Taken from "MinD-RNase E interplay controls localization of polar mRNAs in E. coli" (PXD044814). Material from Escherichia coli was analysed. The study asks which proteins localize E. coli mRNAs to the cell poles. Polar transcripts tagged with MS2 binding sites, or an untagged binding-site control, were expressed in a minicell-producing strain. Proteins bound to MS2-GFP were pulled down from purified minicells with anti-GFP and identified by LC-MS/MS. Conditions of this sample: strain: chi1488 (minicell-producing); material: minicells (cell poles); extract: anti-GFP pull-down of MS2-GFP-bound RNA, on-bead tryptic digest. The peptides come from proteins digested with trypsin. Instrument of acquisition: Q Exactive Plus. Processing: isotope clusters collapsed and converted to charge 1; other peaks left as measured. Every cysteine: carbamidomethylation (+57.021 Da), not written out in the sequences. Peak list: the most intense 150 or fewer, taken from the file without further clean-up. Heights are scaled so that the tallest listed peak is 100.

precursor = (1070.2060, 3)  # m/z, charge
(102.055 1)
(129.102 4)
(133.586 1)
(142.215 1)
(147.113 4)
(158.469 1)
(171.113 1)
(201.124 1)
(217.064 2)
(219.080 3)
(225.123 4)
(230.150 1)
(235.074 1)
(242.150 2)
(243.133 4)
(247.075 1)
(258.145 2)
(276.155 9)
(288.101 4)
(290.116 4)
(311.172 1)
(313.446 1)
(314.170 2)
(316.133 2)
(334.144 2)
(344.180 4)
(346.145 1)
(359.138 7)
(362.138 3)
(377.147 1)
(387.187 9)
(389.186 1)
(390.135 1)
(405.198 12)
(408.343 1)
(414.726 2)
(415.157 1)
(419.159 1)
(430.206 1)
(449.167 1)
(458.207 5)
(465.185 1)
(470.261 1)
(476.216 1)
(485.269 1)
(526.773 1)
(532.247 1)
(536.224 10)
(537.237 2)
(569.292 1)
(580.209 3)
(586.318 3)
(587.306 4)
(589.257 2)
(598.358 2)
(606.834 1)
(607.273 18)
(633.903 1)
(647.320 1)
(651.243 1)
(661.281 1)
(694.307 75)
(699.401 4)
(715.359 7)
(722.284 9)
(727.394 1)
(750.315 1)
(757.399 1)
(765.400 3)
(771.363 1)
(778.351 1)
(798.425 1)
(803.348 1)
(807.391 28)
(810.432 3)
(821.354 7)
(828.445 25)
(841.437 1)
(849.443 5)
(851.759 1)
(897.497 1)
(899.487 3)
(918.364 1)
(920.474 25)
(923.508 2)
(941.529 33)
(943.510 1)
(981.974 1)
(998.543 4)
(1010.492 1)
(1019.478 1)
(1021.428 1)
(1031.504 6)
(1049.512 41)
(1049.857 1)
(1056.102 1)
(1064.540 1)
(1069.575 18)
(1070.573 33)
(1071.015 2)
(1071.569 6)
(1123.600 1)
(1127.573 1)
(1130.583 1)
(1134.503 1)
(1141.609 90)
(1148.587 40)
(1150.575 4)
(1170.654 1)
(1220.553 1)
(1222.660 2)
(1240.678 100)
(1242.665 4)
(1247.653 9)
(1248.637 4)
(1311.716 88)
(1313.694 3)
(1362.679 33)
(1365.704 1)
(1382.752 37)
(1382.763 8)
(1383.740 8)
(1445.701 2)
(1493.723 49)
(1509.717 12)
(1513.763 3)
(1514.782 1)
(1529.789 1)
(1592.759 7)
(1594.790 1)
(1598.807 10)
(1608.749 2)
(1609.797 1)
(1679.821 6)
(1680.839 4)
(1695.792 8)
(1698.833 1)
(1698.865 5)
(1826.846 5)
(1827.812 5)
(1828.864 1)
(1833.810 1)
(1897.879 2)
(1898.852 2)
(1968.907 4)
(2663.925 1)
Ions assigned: 147.113 -> y_1 | 276.155 -> y_2 | 405.198 -> y_3 | 607.273 -> y_5 | 694.307 -> y_6 | 807.391 -> y_7 | 920.474 -> y_8 | 1049.512 -> y_9 | 1148.587 -> y_10 | 1247.653 -> y_11 | 1362.679 -> y_12 | 1493.723 -> y_13 | 1679.821 -> y_15 | 1826.846 -> y_16 | 1897.879 -> y_17 | 243.133 -> b_2 | 344.180 -> b_3 | 587.306 -> b_5 | 715.359 -> b_6 | 828.445 -> b_7 | 414.726 -> b_7^2+ | 941.529 -> b_8 | 1141.609 -> b_10 | 1240.678 -> b_11 | 1311.716 -> b_12 | 1382.752 -> b_13 | 1529.789 -> b_14 | 765.400 -> b_14^2+ | 129.102 -> y_1-H2O | 258.145 -> y_2-H2O | 387.187 -> y_3-H2O | 1031.504 -> y_9-H2O | 1130.583 -> y_10-H2O | 225.123 -> b_2-H2O | 569.292 -> b_5-H2O | 810.432 -> b_7-H2O | 1123.600 -> b_10-H2O | 1222.660 -> b_11-H2O | 1598.807 -> b_15-H2O | 1698.865 -> b_16-NH3 | 849.443 -> b_16-H2O^2+ | 102.055 -> a_1 | 171.113 -> internal-AV | 201.124 -> internal-IS | 217.064 -> internal-M(ox)S-H2O | 219.080 -> internal-AM(ox) | 230.150 -> internal-TK | 235.074 -> internal-M(ox)S | 242.150 -> internal-QI | 247.075 -> internal-MD | 290.116 -> internal-AAM(ox) | 314.170 -> internal-IEA | 316.133 -> internal-M(ox)SV-H2O | 334.144 -> internal-M(ox)SV | 346.145 -> internal-VMD | 377.147 -> internal-AAM(ox)S | 389.186 -> internal-VAAM(ox) | 390.135 -> internal-MEE | 419.159 -> internal-SAME | 465.185 -> internal-M(ox)SVM | 470.261 -> internal-DQII | 485.269 -> internal-KDQI
Peptide: (ac)-SITKDQIIEAVAAM(ox)SVMDVVELISAMEEK
Certainty: probable, 95%
Alternative assignments: -
Modified residues: acetylation on the N-terminus and oxidation on M14 | Chemical formula: C137H234N32O49S3 | Calculated mass: 3207.5965 Da | Precursor mass error: -0.1 ppm | Share of listed intensity explained: 77% | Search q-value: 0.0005 | Protein: Large ribosomal subunit protein bL12 (rplL, P0A7K4) | Location: 2-30 | Organism: Escherichia coli | Residues the ladder does not order: S1-I2, K4-D5, E9-A10, S15-V16, A25-M26